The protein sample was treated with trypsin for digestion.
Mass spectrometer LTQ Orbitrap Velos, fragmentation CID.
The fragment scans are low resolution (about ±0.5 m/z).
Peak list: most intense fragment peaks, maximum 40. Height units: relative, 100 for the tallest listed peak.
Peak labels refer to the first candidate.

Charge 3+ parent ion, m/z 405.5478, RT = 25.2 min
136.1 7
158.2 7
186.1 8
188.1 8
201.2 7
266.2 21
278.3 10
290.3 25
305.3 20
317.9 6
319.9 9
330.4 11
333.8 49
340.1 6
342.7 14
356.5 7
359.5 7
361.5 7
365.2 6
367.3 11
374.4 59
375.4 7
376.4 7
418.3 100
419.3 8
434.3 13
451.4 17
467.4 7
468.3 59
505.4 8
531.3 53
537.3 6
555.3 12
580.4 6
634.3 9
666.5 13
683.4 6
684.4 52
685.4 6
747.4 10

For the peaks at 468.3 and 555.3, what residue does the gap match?
Peak-to-peak difference 87.0; matches serine (S), residue mass 87.0.

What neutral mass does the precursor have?
M = (m/z − 1.00728) × 3 = 1213.622 Da.

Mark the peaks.
ion	m/z
y2 +DR	290.3
y3 +Q	418.3
y4 +I	531.3
y4²⁺	266.2
y6 +SE	747.4
y6²⁺	374.4
b1 +[iTRAQ8plex]-Y	468.3
b2 +S	555.3
b2²⁺	278.3
b3 +E	684.4
b3²⁺	342.7
y1-NH3	158.2
y6-H2O²⁺	365.2
b2-H2O	537.3
b3-H2O	666.5
imm. Y	136.1
y3 13C	419.3
b3 13C	685.4

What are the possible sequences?
1. [iTRAQ8plex]-YSEIQDR (very strong, 99%)

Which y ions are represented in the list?
y2, y3, y4 and y6.